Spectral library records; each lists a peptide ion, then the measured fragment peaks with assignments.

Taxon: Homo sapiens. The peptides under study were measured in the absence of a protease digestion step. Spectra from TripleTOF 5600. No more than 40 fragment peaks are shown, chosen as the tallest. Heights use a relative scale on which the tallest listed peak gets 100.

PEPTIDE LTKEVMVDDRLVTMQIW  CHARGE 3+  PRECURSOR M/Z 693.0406
<pre>
129.0980[40]
136.0780[22]
188.0700[94]
205.0970[70] (y1)
215.1400[16] (b2)
260.1150[16]
284.1110[18]
387.1700[18] (int(DDR))
510.2480[19]
541.3400[15]
542.2030[19]
585.3360[16]
685.4550[19]
699.3880[18]
702.3740[40] (b6)
753.3330[16]
801.4630[28] (b7)
816.4460[50] (b14++)
829.4490[18]
849.4070[21]
912.5230[17]
923.0240[21]
943.5580[25]
1029.5720[21] (y8-NH3)
1058.5530[21]
1177.6490[18]
1245.5530[19]
1260.6560[23]
1272.7111[25]
1301.6949[19]
1371.7209[19]
1399.7700[35] (b12)
1482.8311[18] (b13-H2O)
1500.8350[50] (b13)
1711.8420[21]
1759.9530[100] (b15)
1860.9720[16]
1873.0560[76] (b16)
2221.0330[17]
2782.4910[19]
</pre>
Conf.: high